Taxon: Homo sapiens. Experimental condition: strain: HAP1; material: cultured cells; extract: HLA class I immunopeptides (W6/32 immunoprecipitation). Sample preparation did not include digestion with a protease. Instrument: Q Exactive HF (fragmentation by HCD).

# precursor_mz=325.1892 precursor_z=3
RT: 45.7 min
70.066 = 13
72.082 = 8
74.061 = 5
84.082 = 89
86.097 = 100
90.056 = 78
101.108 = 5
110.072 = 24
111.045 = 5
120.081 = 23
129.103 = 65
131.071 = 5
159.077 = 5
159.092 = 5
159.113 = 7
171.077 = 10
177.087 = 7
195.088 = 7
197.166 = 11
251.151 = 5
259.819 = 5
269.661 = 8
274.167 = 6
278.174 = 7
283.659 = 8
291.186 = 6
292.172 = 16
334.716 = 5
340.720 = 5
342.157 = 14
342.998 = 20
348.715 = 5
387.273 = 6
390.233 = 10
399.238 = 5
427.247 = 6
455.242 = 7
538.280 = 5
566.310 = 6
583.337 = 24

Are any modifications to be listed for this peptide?
The answer is no.

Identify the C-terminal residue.
The residue is alanine (A).

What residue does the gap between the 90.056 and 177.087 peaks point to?
Delta = 87.031; match: serine (S) (residue mass 87.032).

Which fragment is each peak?
mz,ion
90.056,y1 +A
177.087,y2 +S
583.337,b5
292.172,b5++
348.715,b6++ +L
399.238,b7++ +T
159.077,y2-H2O
566.310,b5-NH3
283.659,b5-NH3++
390.233,b7-H2O++
101.108,a1
195.088,internal-GH
251.151,internal-HL
342.157,internal-FGH
455.242,internal-LFGH
74.061,immonium T
84.082,immonium K-NH3
86.097,immonium L/I
110.072,immonium H
120.081,immonium F

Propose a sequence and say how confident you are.
KLFGHLTSA (0.99)

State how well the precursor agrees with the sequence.
Theoretical m/z = 325.1870, thus error = +6.7 ppm.

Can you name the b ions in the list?
b5, b6 and b7.